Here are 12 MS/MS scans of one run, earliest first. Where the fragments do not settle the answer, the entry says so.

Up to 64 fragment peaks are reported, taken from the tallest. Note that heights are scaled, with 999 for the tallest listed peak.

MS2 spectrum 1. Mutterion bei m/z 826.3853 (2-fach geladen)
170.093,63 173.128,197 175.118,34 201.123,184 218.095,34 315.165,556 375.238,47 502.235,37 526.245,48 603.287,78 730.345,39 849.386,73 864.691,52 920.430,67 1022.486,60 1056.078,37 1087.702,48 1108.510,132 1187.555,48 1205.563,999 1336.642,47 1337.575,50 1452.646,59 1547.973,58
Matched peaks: y(1) = 175.118; y(3) = 375.238; y(7) = 849.386; y(8) = 920.430; y(10) = 1108.510; y(11) = 1205.563; y(11)(2+) = 603.287; b(2) = 201.123; b(3) = 315.165; y(9)-H2O(2+) = 502.235; y(11)-H2O = 1187.555; a(2) = 173.128
Peptide: TVNMPSTATEEDISR isolated at M+1 (99%)
Modified residues: none; Elemental formula: C66H111N19O28S; Organism: Bdellovibrio bacteriovorus

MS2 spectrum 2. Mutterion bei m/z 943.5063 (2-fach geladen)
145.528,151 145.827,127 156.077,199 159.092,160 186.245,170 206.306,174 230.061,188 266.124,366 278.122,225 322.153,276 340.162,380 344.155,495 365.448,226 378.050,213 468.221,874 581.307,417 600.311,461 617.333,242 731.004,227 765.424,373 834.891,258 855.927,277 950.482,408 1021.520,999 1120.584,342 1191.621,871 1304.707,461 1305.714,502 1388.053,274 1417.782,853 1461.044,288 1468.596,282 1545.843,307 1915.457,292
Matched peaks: y(10) = 950.482; y(11) = 1021.520; y(12) = 1120.584; y(13) = 1191.621; y(14) = 1304.707; y(15) = 1417.782; y(16) = 1545.843; b(3) = 340.162; b(4) = 468.221; b(5) = 581.307; b(7) = 765.424; b(3)-H2O = 322.153; int. HQ = 266.124; y(14) isotope = 1305.714
Peptide: TTHQLLAVASSTGGTEALK isolated at M+1 (85%) or other (15%)
Modified residues: none; Elemental formula: C80H137N23O29; Organism: Bdellovibrio bacteriovorus

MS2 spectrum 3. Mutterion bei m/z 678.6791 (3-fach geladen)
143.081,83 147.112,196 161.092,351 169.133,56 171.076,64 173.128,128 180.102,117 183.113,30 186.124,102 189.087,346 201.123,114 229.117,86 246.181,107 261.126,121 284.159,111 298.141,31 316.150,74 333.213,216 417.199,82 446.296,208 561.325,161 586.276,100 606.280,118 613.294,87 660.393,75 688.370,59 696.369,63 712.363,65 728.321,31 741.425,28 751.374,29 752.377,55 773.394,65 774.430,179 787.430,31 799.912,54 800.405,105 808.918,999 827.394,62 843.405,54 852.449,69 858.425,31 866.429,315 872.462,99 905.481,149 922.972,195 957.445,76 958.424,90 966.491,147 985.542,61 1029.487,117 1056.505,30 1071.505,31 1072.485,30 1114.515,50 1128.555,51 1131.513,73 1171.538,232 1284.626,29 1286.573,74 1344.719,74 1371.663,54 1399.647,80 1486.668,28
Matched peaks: y(1) = 147.112; y(2) = 246.181; y(3) = 333.213; y(4) = 446.296; y(5) = 561.325; y(6) = 660.393; y(7) = 774.430; y(8) = 905.481; y(14)(2+) = 808.918; y(15)(2+) = 866.429; y(16)(2+) = 922.972; y(17)(2+) = 966.491; b(2) = 189.087; b(4) = 417.199; b(9) = 1029.487; b(10) = 1128.555; y(14)-H2O(2+) = 799.912; y(14)-NH3(2+) = 800.405; b(2)-H2O = 171.076; b(3)-H2O = 284.159; a(2) = 161.092; int. SI-CO = 173.128; int. SI-H2O = 183.113; int. SI = 201.123; int. ID = 229.117; int. SID-H2O = 298.141; int. SID = 316.150; int. PERTE = 613.294; int. PERTEV = 712.363
Peptide: TSIDPERTEVMNVDISVK isolated at M+1 (99%)
Modified residues: none; Elemental formula: C85H145N23O32S; Organism: Bdellovibrio bacteriovorus

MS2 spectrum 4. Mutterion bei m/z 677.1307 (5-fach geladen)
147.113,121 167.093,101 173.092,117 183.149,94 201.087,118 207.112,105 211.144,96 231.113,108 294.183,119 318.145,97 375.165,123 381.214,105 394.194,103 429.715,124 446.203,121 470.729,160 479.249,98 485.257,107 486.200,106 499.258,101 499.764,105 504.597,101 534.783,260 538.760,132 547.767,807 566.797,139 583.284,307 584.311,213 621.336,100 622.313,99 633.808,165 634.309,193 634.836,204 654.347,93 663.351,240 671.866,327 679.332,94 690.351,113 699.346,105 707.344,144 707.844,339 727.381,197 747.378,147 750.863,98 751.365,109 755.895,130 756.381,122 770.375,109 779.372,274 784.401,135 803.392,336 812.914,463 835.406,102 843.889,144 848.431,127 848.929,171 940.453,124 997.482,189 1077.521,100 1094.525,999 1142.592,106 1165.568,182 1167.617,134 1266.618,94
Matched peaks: y(1) = 147.113; y(2) = 294.183; y(3) = 381.214; y(7) = 803.392; y(8) = 940.453; y(8)(2+) = 470.729; y(9) = 997.482; y(10) = 1094.525; y(10)(2+) = 547.767; y(11) = 1165.568; y(11)(2+) = 583.284; y(12) = 1266.618; y(12)(2+) = 633.808; y(13)(2+) = 707.344; y(14)(2+) = 750.863; y(15)(2+) = 779.372; y(16)(2+) = 843.889; b(2) = 211.144; b(6) = 747.378; b(8)(2+) = 499.258; b(9)(2+) = 534.783; b(10) = 1167.617; b(10)(2+) = 584.311; b(11)(2+) = 634.836; b(12)(2+) = 663.351; b(13)(2+) = 727.381; b(13)(3+) = 485.257; b(14)(2+) = 755.895; b(15)(2+) = 784.401; b(16)(2+) = 812.914; b(17)(2+) = 848.431; y(10)-H2O(2+) = 538.760; y(15)-H2O(2+) = 770.375; b(12)-H2O(2+) = 654.347; a(2) = 183.149; int. TA = 173.092; int. AE = 201.087; b(8)(2+) isotope = 499.764; y(12)(2+) isotope = 634.309; y(14)(2+) isotope = 751.365; b(17)(2+) isotope = 848.929
Peptide: LPH[Carbamidomethyl]NIDLHAVTGQGGGAEGSFTAPGHSSTFSFK (45%) or LPHNIDLH[Carbamidomethyl]AVTGQGGGAEGSFTAPGHSSTFSFK (20%) or LPHNID[Carbamidomethyl]LHAVTGQGGGAEGSFTAPGHSSTFSFK (5%) or other (30%)

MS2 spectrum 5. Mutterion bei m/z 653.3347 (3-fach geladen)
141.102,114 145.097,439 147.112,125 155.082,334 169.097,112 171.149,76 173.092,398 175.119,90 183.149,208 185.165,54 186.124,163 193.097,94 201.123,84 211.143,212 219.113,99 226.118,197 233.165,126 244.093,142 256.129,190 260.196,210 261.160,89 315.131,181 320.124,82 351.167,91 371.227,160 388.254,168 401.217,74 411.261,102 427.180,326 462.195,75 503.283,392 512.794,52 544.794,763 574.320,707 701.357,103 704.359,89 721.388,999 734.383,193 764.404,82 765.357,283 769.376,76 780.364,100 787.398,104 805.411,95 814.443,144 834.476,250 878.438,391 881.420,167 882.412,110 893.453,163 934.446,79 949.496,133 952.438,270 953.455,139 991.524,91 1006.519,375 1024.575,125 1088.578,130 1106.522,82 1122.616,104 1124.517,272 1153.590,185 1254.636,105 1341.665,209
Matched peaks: y(1) = 147.112; y(2) = 260.196; y(3) = 388.254; y(4) = 503.283; y(5) = 574.320; y(6) = 721.388; y(7) = 834.476; y(8) = 949.496; y(9) = 1006.519; y(10) = 1153.590; y(11) = 1254.636; y(12) = 1341.665; y(16)(2+) = 893.453; b(2) = 173.092; b(7) = 704.359; b(8) = 805.411; b(11) = 1124.517; y(3)-NH3 = 371.227; b(2)-H2O = 155.082; b(3)-H2O = 226.118; b(8)-H2O = 787.398; b(11)-H2O = 1106.522; a(2) = 145.097; int. FA = 219.113; int. LF-CO = 233.165; int. DQ = 244.093; int. LF = 261.160; int. ADQ = 315.131; int. FGD = 320.124; int. FADQ = 462.195
Peptide: ATATSK[Carbamidomethyl]STFGDLFADQLK (70%) or other (30%)

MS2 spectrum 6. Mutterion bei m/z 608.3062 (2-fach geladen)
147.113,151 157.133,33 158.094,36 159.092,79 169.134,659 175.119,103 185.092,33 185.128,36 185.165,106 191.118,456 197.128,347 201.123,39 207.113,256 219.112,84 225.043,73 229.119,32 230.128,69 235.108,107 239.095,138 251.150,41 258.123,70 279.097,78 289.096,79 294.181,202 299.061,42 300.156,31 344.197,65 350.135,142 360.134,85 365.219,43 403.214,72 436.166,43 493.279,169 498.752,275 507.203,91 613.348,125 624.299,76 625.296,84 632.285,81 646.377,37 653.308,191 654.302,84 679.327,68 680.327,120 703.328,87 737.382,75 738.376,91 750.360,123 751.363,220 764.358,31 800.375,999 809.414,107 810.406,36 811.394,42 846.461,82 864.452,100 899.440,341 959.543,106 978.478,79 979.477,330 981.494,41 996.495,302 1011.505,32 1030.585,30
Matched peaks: y(1) = 147.113; y(2) = 294.181; y(3) = 365.219; y(5) = 493.279; y(6) = 653.308; y(7) = 800.375; y(8) = 899.440; y(9) = 996.495; y(9)(2+) = 498.752; b(2) = 219.112; y(9)-NH3 = 979.477; a(2) = 191.118; int. PV-CO = 169.134; int. PV = 197.128; int. C[Carbamidomethyl]GA = 289.096; int. FPV = 344.197; int. C[Carbamidomethyl]GAA = 360.134; int. FC[Carbamidomethyl]GA = 436.166; int. PVFC[Carbamidomethyl]GA = 632.285
Peptide: AFPVFC[Carbamidomethyl]GAAFK isolated at M+1 (99%)
Modified residues: carbamidomethylation on C6; Elemental formula: C59H83N13O13S; Organism: Bdellovibrio bacteriovorus

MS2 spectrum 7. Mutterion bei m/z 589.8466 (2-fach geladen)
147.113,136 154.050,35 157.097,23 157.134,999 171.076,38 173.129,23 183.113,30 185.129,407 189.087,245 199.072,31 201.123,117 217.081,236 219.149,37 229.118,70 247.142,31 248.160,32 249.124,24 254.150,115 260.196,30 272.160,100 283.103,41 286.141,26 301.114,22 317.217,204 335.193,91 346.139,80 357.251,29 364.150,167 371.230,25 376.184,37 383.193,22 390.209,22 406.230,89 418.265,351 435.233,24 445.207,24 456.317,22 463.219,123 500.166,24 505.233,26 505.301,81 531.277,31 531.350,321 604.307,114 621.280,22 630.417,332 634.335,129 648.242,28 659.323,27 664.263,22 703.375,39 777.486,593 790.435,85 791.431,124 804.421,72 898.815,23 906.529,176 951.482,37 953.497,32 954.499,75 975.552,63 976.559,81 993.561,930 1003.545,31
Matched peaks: y(1) = 147.113; y(2) = 260.196; y(3) = 317.217; y(4) = 418.265; y(5) = 531.350; y(6) = 630.417; y(7) = 777.486; y(8) = 906.529; y(9) = 993.561; b(2) = 185.129; b(3) = 272.160; y(9)-H2O = 975.552; b(3)-H2O = 254.150; b(4)-H2O = 383.193; a(2) = 157.134; int. LS-CO = 173.129; int. LS-H2O = 183.113; int. SE-CO = 189.087; int. SE-H2O = 199.072; int. LS = 201.123; int. SE = 217.081; int. FV-CO = 219.149; int. FV = 247.142; int. SEF-H2O = 346.139; int. SEF = 364.150; int. VLTG = 371.230; int. EFV = 376.184; int. SEFV = 463.219; y(9)-H2O isotope = 976.559
Peptide: ALSEFVLTGIK isolated at M+1 (99%)
Modified residues: none; Elemental formula: C55H92N12O16

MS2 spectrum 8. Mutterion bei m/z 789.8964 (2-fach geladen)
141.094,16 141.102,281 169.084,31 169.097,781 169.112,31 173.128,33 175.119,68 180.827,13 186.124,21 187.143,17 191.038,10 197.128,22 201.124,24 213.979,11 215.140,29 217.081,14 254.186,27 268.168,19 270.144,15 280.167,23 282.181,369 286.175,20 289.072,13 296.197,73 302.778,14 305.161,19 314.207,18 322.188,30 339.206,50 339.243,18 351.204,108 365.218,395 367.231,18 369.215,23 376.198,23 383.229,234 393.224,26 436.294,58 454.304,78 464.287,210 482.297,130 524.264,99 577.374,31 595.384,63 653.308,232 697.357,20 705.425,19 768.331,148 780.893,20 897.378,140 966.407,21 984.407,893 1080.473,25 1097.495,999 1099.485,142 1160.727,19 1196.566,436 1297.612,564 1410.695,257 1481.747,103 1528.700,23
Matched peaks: y(1) = 175.119; y(2) = 322.188; y(3) = 393.224; y(4) = 524.264; y(5) = 653.308; y(6) = 768.331; y(7) = 897.378; y(8) = 984.407; y(9) = 1097.495; y(10) = 1196.566; y(11) = 1297.612; y(12) = 1410.695; y(13) = 1481.747; b(2) = 169.097; b(3) = 282.181; b(4) = 383.229; b(5) = 482.297; b(6) = 595.384; y(2)-NH3 = 305.161; y(3)-NH3 = 376.198; y(8)-H2O = 966.407; y(9)-NH3 = 1080.473; b(4)-H2O = 365.218; b(5)-H2O = 464.287; b(6)-H2O = 577.374; a(2) = 141.102; a(3) = 254.186; a(5) = 454.304; precursor-H2O(2+) = 780.893; int. TV-CO = 173.128; int. LT-CO = 187.143; int. LT-H2O = 197.128; int. TV = 201.124; int. LT = 215.140; int. SE = 217.081; int. ALT-H2O = 268.168; int. ALT = 286.175; int. LTV-H2O = 296.197; int. LTV = 314.207
Peptide: PALTVLSEDEMAFR (99%)
Modified residues: none; Elemental formula: C69H111N17O23S; Mass error: +1.5 ppm; Organism: Bdellovibrio bacteriovorus

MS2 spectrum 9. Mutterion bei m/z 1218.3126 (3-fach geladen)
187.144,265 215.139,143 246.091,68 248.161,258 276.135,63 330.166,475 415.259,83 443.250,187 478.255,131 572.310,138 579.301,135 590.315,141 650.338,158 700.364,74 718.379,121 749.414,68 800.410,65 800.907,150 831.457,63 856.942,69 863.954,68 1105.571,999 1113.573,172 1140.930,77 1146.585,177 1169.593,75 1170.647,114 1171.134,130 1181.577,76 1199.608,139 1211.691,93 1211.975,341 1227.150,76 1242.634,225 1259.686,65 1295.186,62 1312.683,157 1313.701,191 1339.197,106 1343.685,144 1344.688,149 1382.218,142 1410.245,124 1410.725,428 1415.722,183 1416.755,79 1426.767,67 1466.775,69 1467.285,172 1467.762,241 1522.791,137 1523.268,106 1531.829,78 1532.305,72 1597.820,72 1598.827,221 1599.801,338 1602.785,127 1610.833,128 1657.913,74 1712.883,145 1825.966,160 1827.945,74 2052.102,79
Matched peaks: y(2) = 248.161; y(4) = 478.255; y(5) = 579.301; y(6) = 650.338; y(7) = 749.414; y(11) = 1105.571; y(12) = 1242.634; y(13) = 1343.685; y(16) = 1599.801; y(16)(2+) = 800.410; y(17) = 1712.883; y(17)(2+) = 856.942; y(22)(2+) = 1113.573; y(25)(2+) = 1295.186; y(27)(2+) = 1382.218; y(28)(2+) = 1410.725; y(29)(2+) = 1467.285; b(2) = 215.139; b(3) = 330.166; b(4) = 443.250; b(5) = 590.315; b(6) = 718.379; b(7) = 831.457; b(11) = 1199.608; b(12) = 1312.683; b(15) = 1597.820; b(17) = 1825.966; b(19) = 2052.102; y(30)-NH3(2+) = 1522.791; b(5)-H2O = 572.310; b(6)-H2O = 700.364; b(11)-H2O = 1181.577; b(25)-NH3(2+) = 1313.701; a(2) = 187.144; a(4) = 415.259; precursor-NH3(3+) = 1211.975; int. FQ = 276.135; y(16)(2+) isotope = 800.907; y(13) isotope = 1344.688; b(15) isotope = 1598.827
Peptide: TIDLFQLGSSHILGDQ[Deamidated]VILGQATHPTSAVATTETK isolated at M+2 (65%) or TIDLFQLGSSHILGDQVILGQATHPTSAVATTETK isolated at M+3 (20%)
Organism: Bdellovibrio bacteriovorus

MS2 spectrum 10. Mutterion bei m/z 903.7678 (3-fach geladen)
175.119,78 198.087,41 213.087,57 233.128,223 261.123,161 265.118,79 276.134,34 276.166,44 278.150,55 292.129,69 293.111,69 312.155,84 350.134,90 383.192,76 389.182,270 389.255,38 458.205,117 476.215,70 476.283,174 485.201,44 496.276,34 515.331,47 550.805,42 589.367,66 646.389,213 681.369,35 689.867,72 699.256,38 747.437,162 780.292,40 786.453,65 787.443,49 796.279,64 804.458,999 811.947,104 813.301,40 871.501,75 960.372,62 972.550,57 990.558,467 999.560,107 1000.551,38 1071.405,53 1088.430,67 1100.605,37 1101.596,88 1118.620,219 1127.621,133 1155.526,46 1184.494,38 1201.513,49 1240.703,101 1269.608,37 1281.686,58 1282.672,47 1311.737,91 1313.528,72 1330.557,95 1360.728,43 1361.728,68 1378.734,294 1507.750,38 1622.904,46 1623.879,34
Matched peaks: y(1) = 175.119; y(2) = 276.166; y(3) = 389.255; y(4) = 476.283; y(5) = 589.367; y(6) = 646.389; y(7) = 747.437; y(8) = 804.458; y(10) = 990.558; y(11) = 1118.620; y(12) = 1281.686; y(13) = 1378.734; y(13)(2+) = 689.867; b(2) = 293.111; b(3) = 350.134; b(6) = 699.256; b(7) = 813.301; b(8) = 960.372; b(9) = 1088.430; b(10) = 1201.513; b(11) = 1330.557; y(8)-H2O = 786.453; y(10)-H2O = 972.550; y(11)-H2O = 1100.605; y(11)-NH3 = 1101.596; y(11)-H2O(2+) = 550.805; y(13)-H2O = 1360.728; b(7)-NH3 = 796.279; b(9)-NH3 = 1071.405; b(10)-NH3 = 1184.494; b(11)-NH3 = 1313.528; a(2) = 265.118; int. PY-CO = 233.128; int. PY = 261.123; int. FQ = 276.134; int. YQ = 292.129; int. PYQ = 389.182; int. PYQS = 476.215; y(13)-H2O isotope = 1361.728
Peptide: YEGYADNFQLEPYQSVGTGISITR isolated at M+1 (99%)
Modified residues: none; Elemental formula: C121H178N30O41; Organism: Bdellovibrio bacteriovorus

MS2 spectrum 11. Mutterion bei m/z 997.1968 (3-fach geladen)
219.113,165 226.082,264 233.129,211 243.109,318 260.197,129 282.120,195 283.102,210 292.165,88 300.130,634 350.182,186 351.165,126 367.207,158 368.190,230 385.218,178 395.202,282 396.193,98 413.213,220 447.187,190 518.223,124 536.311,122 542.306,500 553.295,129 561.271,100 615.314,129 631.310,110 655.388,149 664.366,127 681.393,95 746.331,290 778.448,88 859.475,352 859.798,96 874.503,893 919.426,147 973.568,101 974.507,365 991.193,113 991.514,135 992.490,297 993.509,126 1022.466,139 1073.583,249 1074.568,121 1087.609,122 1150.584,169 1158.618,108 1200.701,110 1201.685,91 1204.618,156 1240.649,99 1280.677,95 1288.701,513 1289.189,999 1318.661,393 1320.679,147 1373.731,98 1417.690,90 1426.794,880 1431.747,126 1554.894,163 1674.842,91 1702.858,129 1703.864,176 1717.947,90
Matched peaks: y(2) = 260.197; y(4) = 536.311; y(6) = 664.366; y(8) = 874.503; y(9) = 973.568; y(10) = 1087.609; y(11) = 1200.701; y(13) = 1426.794; y(14) = 1554.894; y(15) = 1717.947; y(15)(2+) = 859.475; y(21)(2+) = 1158.618; y(23)(2+) = 1288.701; y(25)(2+) = 1373.731; b(2) = 243.109; b(3) = 300.130; b(4) = 413.213; b(2)-NH3 = 226.082; b(3)-H2O = 282.120; b(3)-NH3 = 283.102; b(4)-H2O = 395.202; b(4)-NH3 = 396.193; a(4) = 385.218; precursor-NH3(3+) = 991.193; int. AF = 219.113; int. YK = 292.165; int. PYGE = 447.187; int. PYGEA = 518.223; int. PEINV = 553.295; int. PLGAFE = 615.314; int. PYGEAL = 631.310
Peptide: QNGLPYGEALDLYKPEINVPLGAFELK isolated at M+1 (99%)
Modified residues: none; Elemental formula: C139H214N32O41; Organism: Bdellovibrio bacteriovorus

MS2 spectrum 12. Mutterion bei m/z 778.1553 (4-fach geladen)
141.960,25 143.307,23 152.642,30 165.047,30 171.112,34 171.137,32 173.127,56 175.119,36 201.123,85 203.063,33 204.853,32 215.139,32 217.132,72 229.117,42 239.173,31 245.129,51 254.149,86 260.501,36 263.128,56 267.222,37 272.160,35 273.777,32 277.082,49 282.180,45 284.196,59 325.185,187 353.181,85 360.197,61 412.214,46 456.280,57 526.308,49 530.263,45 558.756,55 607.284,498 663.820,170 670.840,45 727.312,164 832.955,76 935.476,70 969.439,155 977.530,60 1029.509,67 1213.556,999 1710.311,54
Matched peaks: y(1) = 175.119; y(3) = 360.197; y(6) = 727.312; y(8) = 969.439; y(9)(2+) = 558.756; y(10) = 1213.556; y(10)(2+) = 607.284; y(11)(2+) = 663.820; b(2) = 171.112; b(3) = 284.196; b(5) = 530.263; int. SI-CO = 173.127; int. SI = 201.123; int. PF-CO = 217.132; int. PF = 245.129; int. SIA-H2O = 254.149; int. SIA = 272.160
Peptide: VALMDVSPSQLVSIAASLIPFLEHDDANR isolated at M+1 (85%) or other (15%)
Modified residues: none; Elemental formula: C137H222N36O44S; Organism: Bdellovibrio bacteriovorus

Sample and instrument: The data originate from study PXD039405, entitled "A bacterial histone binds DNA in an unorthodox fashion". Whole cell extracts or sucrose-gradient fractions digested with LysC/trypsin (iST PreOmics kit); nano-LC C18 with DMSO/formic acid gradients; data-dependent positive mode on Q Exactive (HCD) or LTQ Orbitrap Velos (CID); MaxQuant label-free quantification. Sample details: organism: Bdellovibrio bacteriovorus; material: cells; extract: whole cell extract; method: Q Exactive, HCD, 120 min gradient. Proteins were subjected to digestion with trypsin. Fragmentation by HCD.